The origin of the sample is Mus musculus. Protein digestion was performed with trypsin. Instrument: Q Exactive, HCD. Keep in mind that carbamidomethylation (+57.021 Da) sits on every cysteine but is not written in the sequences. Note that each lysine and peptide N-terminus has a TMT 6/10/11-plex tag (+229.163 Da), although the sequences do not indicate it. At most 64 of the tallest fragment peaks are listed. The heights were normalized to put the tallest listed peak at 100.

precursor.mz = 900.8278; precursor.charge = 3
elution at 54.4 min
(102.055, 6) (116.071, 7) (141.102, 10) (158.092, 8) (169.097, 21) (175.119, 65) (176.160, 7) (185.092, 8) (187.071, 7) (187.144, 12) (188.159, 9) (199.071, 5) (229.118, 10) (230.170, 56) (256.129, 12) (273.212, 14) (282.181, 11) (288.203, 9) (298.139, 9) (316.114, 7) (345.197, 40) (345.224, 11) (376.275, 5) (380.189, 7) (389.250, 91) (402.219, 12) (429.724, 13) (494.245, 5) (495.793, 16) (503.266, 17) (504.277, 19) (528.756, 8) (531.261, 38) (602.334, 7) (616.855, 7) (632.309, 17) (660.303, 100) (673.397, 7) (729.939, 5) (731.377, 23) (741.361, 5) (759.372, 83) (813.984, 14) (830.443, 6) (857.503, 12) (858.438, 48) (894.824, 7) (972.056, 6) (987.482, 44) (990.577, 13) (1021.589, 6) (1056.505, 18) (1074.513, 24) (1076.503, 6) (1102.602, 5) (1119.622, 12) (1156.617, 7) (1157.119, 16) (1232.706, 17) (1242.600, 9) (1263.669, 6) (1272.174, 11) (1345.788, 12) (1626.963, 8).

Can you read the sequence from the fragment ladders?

The precursor ion (m/z 900.8278, charge 3+) has a neutral mass of 2699.462 Da.

Here is the y series, read from the C-terminus and starting from water plus a proton (19.018):
y1 175.119: +156.101 = R
y2 288.203: +113.084 = L/I
y3 389.250: +101.047 = T
y4 504.277: +115.027 = D
y6 990.577: +486.300 = perhaps E + K(+229.16) (order unknown)
y7 1119.622: +129.045 = E
y8 1232.706: +113.084 = L/I
y9 1345.788: +113.082 = L/I
y? 1626.963: +281.175 = unidentified residues
Delta mass, final y ion to intact peptide (MH+): 1073.51 = unidentified residues

Start at 1.007 (a proton) and follow the b series from the N-terminus:
b1 345.197: +344.190 = D with the terminal +229.16
b2 402.219: +57.022 = G
b3 531.261: +129.042 = E
b4 660.303: +129.042 = E
b5 759.372: +99.069 = V
b6 858.438: +99.066 = V
b7 987.482: +129.044 = E
b8 1074.513: +87.031 = S
b10 1242.600: +168.087 = perhaps A + P (order unknown)

From b 1242.600, y 1345.788 and the neutral mass: 113.09 = L/I

Sequence with mass gaps: DGEEVVES<gap 168.087>LLLE<gap 486.300>DTLR. Mass does not tell L from I, so L stands for either.

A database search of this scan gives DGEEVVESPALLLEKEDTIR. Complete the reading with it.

PA weighs 168.090, for the gap of 168.087.
K(tmt)E weighs 486.300, for the gap of 486.300.
Calculated mass 2699.463 Da; observed 2699.462 Da.

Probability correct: 0.99
Assigned peaks: b4 at 660.303 | y3 at 389.250 | b5 at 759.372 | y1 at 175.119 | cleaved tag at 230.170 | b6 at 858.438 | b7 at 987.482 | b1 at 345.197 | b3 at 531.261 | b8 at 1074.513 | a5 at 731.377 | internal-PA at 169.097 | y4 at 504.277 | b8-H2O at 1056.505 | a4 at 632.309 | y8 at 1232.706 | a3 at 503.266 | y6++ at 495.793 | b17++ 13C at 1157.119 | y12++ at 813.984 | y6 at 990.577 | y13++ at 857.503 | y9 at 1345.788 | b2 at 402.219 | internal-SPA at 256.129 | y7 at 1119.622 | internal-PAL at 282.181 | internal-EV at 229.118 | internal-PA-CO at 141.102 | b10 at 1242.600 | y2 at 288.203 | y12 at 1626.963 | internal-SP at 185.092 | y1-NH3 at 158.092 | precursor-H2O+++ at 894.824 | internal-GE at 187.071 | b17++ at 1156.617 | internal-GEE at 316.114 | y9++ at 673.397 | internal-KED at 602.334 | y8++ at 616.855 | Imm-E at 102.055 | a6 at 830.443 | b5-H2O at 741.361 | y7-NH3 at 1102.602 | y10++ at 729.939